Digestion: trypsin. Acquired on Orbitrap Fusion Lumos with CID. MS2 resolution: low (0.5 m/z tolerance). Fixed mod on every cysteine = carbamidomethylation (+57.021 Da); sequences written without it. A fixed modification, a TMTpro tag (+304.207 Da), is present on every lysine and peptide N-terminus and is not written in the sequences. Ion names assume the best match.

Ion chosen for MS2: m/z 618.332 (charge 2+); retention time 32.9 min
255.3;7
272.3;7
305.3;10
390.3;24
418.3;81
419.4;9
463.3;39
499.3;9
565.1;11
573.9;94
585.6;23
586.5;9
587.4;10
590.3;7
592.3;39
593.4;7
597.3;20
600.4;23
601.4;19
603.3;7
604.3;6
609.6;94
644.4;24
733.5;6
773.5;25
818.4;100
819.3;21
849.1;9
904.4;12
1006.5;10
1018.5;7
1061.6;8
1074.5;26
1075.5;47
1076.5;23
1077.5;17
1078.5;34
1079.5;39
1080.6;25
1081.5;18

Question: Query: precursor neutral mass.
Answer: In daltons, 1234.649, from (m/z − 1.00728) × 2.

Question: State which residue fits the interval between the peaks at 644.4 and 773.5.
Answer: That is a gap of 129.1, so it matches glutamate (E) (residue mass 129.0).

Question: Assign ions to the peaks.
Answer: 463.3 y5, 592.3 y6 +E, 818.4 y8 +PE, 418.3 b1 +L, 644.4 b3 +PE, 773.5 b4 +E, 1061.6 b8, 390.3 a1, 609.6 prec-H2O²⁺, 419.4 b1 M+1, 593.4 y6 M+1, 819.3 y8 M+1

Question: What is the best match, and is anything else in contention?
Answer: {"LPEEGGSSR": "high, 95%"}

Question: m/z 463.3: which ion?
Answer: m/z 463.3 represents y5, namely the last 5 residues (GGSSR), charge 1+.

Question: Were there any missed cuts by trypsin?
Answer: No missed sites.

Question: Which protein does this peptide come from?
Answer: Receptor-type tyrosine-protein phosphatase-like N (Ptprn, Q63259), residues 299 to 307.

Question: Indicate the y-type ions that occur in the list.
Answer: y5, y6 and y8.